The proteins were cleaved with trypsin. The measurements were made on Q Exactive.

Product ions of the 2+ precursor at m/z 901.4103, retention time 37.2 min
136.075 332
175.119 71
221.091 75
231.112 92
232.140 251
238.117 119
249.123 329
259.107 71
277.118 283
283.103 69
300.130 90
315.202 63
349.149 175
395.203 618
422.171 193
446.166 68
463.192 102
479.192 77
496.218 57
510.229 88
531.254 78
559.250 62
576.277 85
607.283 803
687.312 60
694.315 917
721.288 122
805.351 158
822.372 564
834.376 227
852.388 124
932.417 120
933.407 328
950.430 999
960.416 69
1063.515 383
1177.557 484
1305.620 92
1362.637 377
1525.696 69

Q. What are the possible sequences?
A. EFYGQNIQQSPDYGR - very strong

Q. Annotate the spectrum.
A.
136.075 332 imm Y
175.119 71 y(1)+
221.091 75 int. YG
231.112 92 none
232.140 251 y(2)+
238.117 119 none
249.123 329 a(2)+
259.107 71 b(2)-H2O+
277.118 283 b(2)+
283.103 69 none
300.130 90 int. GQN
315.202 63 none
349.149 175 int. YGQ
395.203 618 y(3)+
422.171 193 b(3)-H2O+
446.166 68 none
463.192 102 int. YGQN
479.192 77 b(4)-H2O+
496.218 57 int. FYGQ
510.229 88 y(4)+
531.254 78 none
559.250 62 none
576.277 85 none
607.283 803 y(5)+
687.312 60 none
694.315 917 y(6)+
721.288 122 b(6)-H2O+
805.351 158 y(7)-NH3+
822.372 564 y(7)+
834.376 227 b(7)-H2O+
852.388 124 b(7)+
932.417 120 y(8)-H2O+
933.407 328 y(8)-NH3+
950.430 999 y(8)+
960.416 69 none
1063.515 383 y(9)+
1177.557 484 y(10)+
1305.620 92 y(11)+
1362.637 377 y(12)+
1525.696 69 y(13)+

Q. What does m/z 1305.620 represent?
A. m/z 1305.620 is due to y(11)+, that is, the last 11 residues (QNIQQSPDYGR), charge 1+.

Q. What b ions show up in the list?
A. b2 and b7.